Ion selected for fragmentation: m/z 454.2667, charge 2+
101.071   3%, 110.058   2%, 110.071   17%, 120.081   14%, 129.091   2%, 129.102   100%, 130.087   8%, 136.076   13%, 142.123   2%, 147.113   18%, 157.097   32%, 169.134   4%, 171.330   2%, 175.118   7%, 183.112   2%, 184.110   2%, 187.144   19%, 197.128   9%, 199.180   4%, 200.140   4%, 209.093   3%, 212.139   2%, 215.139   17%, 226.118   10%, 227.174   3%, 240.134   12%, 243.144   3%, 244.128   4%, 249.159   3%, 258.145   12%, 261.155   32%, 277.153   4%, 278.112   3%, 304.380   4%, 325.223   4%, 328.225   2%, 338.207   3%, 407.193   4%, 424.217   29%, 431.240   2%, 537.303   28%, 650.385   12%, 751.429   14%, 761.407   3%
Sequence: (carb)-LTILYNK
Confidence: probable
Modified residues: carbamylation on the N-terminus
Elemental formula: C42H70N10O12
Theoretical neutral mass: 906.5175 Da
Intensity explained: 81%
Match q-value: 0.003
Precursor neutral mass: 906.519 Da
Annotated peaks: {"y1": 147.113, "y2": 261.155, "y3": 424.217, "y4": 537.303, "y5": 650.385, "y6": 751.429, "b1": 157.097, "b2": 258.145, "y1-NH3": 130.087, "y2-H2O": 243.144, "y2-NH3": 244.128, "y3-NH3": 407.193, "b2-H2O": 240.134, "a1": 129.102, "internal-TI-CO": 187.144, "internal-TI-H2O": 197.128, "internal-IL-CO": 199.180, "internal-TI": 215.139, "internal-IL": 227.174, "internal-LY-CO": 249.159, "internal-LY": 277.153, "internal-YN": 278.112, "internal-TIL": 328.225, "immonium Y": 136.076}

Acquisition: The sample was sourced from Prorocentrum donghaiense. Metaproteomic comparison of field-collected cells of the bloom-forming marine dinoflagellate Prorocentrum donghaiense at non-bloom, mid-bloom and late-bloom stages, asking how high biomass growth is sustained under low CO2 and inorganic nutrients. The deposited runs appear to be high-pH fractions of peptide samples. Recorded for this sample: material: cells (field phytoplankton); setting: coastal sea, dinoflagellate bloom area; extract: tryptic peptides, high-pH reversed-phase fraction. Digestion enzyme: trypsin. Recorded with HCD fragmentation (instrument: Q Exactive HF).